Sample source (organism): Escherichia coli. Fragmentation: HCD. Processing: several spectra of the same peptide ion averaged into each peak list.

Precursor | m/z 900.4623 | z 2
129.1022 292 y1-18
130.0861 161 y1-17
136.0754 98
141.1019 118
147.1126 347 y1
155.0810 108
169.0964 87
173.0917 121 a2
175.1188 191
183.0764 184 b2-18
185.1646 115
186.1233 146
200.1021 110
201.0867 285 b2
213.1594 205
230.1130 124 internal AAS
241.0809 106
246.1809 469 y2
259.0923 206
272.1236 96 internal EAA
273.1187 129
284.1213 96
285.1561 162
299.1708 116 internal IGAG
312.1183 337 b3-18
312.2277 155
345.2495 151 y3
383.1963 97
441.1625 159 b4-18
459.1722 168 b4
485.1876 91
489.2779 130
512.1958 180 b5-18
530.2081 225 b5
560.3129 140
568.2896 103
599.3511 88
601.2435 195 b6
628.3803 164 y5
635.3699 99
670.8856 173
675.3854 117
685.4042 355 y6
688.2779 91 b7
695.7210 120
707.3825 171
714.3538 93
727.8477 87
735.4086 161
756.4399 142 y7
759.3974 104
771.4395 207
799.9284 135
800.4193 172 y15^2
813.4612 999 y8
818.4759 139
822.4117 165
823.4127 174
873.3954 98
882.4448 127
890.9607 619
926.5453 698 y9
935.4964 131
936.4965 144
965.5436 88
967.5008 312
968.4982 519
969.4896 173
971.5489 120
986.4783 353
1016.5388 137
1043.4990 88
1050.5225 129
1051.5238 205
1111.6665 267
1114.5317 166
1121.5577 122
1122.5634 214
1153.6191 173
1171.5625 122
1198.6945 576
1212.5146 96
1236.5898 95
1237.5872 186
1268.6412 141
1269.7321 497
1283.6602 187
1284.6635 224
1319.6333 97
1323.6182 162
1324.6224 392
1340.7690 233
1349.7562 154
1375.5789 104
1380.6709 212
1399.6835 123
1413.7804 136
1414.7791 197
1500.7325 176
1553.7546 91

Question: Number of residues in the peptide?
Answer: A total of 17 residues.

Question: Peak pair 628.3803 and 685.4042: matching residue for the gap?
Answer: Difference 57.0239, in line with glycine (G) (residue mass 57.0215).

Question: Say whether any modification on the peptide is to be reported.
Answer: Yes, the following: carboxymethylation on K8.

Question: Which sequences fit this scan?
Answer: EAEEAASK(cm)IGAGPWVVK
Confidence: 99%

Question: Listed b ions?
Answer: b2, b4, b5, b6 and b7.

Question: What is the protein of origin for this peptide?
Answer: Succinate--CoA ligase [ADP-forming] subunit beta (sucC, P0A836), residues 30 to 46.

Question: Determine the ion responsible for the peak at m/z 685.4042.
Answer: m/z: 685.4042 | Ion: y6 | Description: the last 6 residues (GPWVVK), charge 1+

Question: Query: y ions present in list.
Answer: y1, y2, y3, y5, y6, y7, y8, y9 and y15.